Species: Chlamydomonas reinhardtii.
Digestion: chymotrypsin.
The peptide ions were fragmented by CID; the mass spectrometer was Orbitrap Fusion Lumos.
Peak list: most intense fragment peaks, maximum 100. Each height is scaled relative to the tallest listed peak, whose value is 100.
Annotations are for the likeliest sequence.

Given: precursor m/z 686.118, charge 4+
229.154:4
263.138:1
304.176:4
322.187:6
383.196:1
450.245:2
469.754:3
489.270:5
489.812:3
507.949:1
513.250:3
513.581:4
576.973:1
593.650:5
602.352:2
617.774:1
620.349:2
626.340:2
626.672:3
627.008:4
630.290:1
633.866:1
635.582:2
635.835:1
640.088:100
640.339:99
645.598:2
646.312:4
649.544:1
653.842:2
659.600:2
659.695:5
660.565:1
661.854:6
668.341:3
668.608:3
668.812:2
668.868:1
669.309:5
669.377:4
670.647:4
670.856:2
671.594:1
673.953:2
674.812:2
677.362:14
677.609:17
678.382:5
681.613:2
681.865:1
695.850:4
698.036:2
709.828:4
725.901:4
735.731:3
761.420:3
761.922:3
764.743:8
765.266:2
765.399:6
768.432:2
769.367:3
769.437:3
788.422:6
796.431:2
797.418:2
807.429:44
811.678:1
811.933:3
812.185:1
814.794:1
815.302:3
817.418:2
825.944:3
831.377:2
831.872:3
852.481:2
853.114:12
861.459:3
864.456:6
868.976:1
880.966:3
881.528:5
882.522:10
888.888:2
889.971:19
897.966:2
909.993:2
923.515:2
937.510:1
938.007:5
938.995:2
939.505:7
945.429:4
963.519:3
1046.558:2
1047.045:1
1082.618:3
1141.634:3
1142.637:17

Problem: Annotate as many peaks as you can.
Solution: b3-H2O at 304.176, b3 at 322.187, b8^2 at 383.196, b5 at 450.245, y7^2 at 469.754, y13^3 at 507.949, y16^3 at 593.650, y10^2 at 626.340, y17^3 at 626.672, y17^3 iso1 at 627.008, y24^4 at 640.088, y24^4 iso1 at 640.339, y18^3 at 659.695, y11^2 at 661.854, parent-H2O^4 at 681.613, parent-NH3^4 at 681.865, y19^3 at 698.036, y12^2 at 725.901, y20^3 at 735.731, y13^2 at 761.420, y13^2 iso1 at 761.922, y21^3 at 764.743, y22^3 at 788.422, y23^3 at 807.429, y14^2 at 825.944, y24^3 at 853.114, y15^2 at 861.459, b9 at 864.456, y16-H2O^2 at 880.966, y16^2 at 889.971, y17^2 at 939.505, b10 at 963.519, y19^2 at 1046.558

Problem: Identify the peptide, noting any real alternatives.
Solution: AIHGASIDVVGAEAKAIAETLRTREY, probability 0.99